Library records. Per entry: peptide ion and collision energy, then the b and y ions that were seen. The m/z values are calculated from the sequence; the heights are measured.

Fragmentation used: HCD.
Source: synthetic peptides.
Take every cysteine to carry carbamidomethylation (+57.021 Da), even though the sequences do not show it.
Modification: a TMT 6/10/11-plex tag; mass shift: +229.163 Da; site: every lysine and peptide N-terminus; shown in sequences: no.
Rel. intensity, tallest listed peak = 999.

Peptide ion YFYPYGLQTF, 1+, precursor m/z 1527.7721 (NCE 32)
166.086[20] = y1
393.234[390] = b1
395.193[20] = y3
540.302[829] = b2
703.365[999] = b3
800.418[70] = b4
825.414[160] = y7
963.481[210] = b5
988.477[50] = y8
1020.503[330] = b6
1133.587[160] = b7
1261.646[130] = b8
1362.693[30] = b9

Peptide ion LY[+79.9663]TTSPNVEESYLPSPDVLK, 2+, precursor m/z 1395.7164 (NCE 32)
343.254[100] = b1
376.276[350] = y1
489.360[150] = y2
586.284[100] = b2
588.428[270] = y3
687.332[70] = b3
788.379[80] = b4
800.508[280] = y5
875.411[120] = b5
887.540[60] = y6
984.593[999] = y7
1086.507[80] = b7
1097.677[180] = y8
1185.575[120] = b8
1260.740[60] = y9
1314.618[110] = b9
1347.772[110] = y10
1443.661[110] = b10
1476.815[70] = y11
1605.857[40] = y12
1693.756[40] = b12
1806.840[250] = b13
1916.021[80] = y15

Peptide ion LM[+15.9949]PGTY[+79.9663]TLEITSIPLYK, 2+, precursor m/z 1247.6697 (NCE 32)
343.254[200] = b1
376.276[220] = y1
490.290[390] = b2
539.339[140] = y2
644.364[20] = b4
652.423[20] = y3
745.412[20] = b5
749.476[999] = y4
862.560[70] = y5
949.592[60] = y6
988.441[20] = b6
1003.028[10] = y15^2+
1050.640[90] = y7
1089.489[10] = b7
1163.724[60] = y8
1202.573[20] = b8
1292.766[40] = y9
1331.616[30] = b9
1405.850[10] = y10
1444.700[30] = b10
1745.863[10] = b13